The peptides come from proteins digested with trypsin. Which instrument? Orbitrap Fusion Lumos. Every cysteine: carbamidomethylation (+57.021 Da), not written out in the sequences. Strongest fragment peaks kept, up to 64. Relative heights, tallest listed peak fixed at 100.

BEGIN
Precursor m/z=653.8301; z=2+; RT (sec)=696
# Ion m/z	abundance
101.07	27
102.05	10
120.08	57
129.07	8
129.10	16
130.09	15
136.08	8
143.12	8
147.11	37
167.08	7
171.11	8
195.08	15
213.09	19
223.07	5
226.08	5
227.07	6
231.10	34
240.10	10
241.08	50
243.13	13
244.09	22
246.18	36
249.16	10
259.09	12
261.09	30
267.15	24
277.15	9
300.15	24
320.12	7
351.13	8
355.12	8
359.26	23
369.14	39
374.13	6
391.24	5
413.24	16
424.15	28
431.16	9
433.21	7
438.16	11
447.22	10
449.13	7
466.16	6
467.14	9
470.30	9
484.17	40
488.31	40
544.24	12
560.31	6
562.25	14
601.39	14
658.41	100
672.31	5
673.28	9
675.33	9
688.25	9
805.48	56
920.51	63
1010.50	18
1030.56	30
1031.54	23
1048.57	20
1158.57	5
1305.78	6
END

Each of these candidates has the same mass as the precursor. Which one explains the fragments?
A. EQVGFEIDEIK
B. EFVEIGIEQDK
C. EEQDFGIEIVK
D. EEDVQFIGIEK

The answer is C. Count of matched b and y ions: 1 for A, 3 for B, 10 for C and 3 for D.

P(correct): 99%
Peaks accounted for: y6 658.41, y8 920.51, imm(F) 120.08, y7 805.48, b2-H2O 241.08, b4-H2O 484.17, y4 488.31, b3-H2O 369.14, y1 147.11, y2 246.18, a2 231.10, y9-H2O 1030.56, imm(Q) 101.07, GIE internal 300.15, y3 359.26, y9-NH3 1031.54, QD internal 244.09, y9 1048.57, y1-H2O 129.10, GIEI internal 413.24, y1-NH3 130.09, y5 601.39, IE internal 243.13, b2 259.09, a1 102.05, FGIE internal 447.22, b6-H2O 688.25, y4-H2O 470.30, GI internal 171.11, GI-CO internal 143.12, DFG internal 320.12, DFGI internal 433.21